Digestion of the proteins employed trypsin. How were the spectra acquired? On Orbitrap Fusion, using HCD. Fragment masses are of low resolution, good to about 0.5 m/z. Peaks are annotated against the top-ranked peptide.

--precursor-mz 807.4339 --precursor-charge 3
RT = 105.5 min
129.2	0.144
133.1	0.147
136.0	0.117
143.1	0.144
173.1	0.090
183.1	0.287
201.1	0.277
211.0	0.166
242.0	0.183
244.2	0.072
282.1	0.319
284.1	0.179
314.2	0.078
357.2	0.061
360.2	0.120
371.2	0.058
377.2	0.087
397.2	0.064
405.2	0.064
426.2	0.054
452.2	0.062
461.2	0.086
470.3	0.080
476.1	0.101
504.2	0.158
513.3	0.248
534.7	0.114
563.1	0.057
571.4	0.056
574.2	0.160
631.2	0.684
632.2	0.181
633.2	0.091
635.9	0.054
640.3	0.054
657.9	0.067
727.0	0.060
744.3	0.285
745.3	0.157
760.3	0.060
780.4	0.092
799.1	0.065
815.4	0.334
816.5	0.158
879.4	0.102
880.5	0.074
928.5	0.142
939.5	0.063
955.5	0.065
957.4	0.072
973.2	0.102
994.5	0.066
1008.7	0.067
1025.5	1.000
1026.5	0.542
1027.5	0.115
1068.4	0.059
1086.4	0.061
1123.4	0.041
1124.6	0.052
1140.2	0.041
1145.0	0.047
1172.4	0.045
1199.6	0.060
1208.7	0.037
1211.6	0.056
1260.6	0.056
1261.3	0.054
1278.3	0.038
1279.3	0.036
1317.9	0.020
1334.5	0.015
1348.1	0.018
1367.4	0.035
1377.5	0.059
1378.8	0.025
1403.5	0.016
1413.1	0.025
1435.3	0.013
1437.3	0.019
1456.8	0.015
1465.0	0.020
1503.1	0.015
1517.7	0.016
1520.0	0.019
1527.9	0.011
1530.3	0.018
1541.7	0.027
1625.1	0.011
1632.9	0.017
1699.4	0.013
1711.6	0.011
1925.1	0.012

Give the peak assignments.
360.2 is y3 +GQR, 461.2 is y4 +T, 574.2 is y5 +L, 631.2 is y6 +G, 744.3 is y7 +I, 815.4 is y8 +A, 928.5 is y9 +L, 1025.5 is y10 +P, 513.3 is y10 2+, 1124.6 is y11 +V, 1211.6 is y12 +S, 1541.7 is y15 +DQS, 1008.7 is y19 2+, 242.0 is b3 +GIA, 405.2 is b4 +Y, 504.2 is b5 +V, 780.4 is b7 +EF, 879.4 is b8 +V, 994.5 is b9 +D, 1123.4 is b22 2+, 1377.5 is b13-H2O, 377.2 is a4, 476.1 is a5, 143.1 is a2 or y2-H2O 2+, 136.0 is imm. Y, 632.2 is y6 13C, 745.3 is y7 13C, 816.5 is y8 13C, 1026.5 is y10 13C

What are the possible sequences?
1. GIAYVEFVDQSSVPLAIGLTGQR, 0.99

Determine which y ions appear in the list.
y3, y4, y5, y6, y7, y8, y9, y10, y11, y12, y15 and y19.

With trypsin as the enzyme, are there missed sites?
No missed cleavages.

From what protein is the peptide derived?
RNA-binding protein 39 (MGC81970, A0A1L8EMM7), residues 210 to 232.